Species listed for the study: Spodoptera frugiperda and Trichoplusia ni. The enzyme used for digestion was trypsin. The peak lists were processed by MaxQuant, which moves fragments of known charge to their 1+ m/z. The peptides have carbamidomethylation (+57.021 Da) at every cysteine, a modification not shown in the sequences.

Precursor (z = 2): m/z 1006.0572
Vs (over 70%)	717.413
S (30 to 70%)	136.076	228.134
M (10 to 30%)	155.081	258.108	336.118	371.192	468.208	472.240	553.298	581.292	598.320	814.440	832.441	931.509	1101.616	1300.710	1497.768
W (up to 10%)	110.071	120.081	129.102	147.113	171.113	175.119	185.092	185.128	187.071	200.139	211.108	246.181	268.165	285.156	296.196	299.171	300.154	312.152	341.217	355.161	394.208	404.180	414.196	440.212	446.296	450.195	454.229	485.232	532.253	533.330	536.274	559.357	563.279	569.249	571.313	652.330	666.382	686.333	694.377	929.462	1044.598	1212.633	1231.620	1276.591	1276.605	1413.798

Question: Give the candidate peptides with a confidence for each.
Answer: LNLGEAIAQGIVDPSSTVVK (99%)

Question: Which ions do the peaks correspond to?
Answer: y(1)-18 = 129.102; y(1) = 147.113; int(LG) = 171.113; int(PS) = 185.092; int(AI) = 185.128; int(GE) = 187.071; a(2) = 200.139; b(2)-17 = 211.108; b(2) = 228.134; y(2) = 246.181; int(GEA) = 258.108; int(NLG) = 285.156; int(QGI) = 299.171; int(LGE) = 300.154; b(3) = 341.217; int(LGEA) = 371.192; int(NLGE) = 414.196; y(4) = 446.296; int(PSSTV) = 472.240; y(5) = 533.330; b(6)-17 = 581.292; b(6) = 598.320; b(7)-17 = 694.377; y(7) = 717.413; y(8) = 832.441; y(9) = 931.509; y(10) = 1044.598; y(11) = 1101.616; y(13) = 1300.710; y(14) = 1413.798

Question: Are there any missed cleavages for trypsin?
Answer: Missed cleavages: none.

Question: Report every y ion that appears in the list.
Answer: y1, y2, y4, y5, y7, y8, y9, y10, y11, y13 and y14.

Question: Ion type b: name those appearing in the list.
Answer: b2, b3 and b6.

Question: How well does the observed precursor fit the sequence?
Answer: The error is +0.1 ppm, given a calculated m/z of 1006.0571.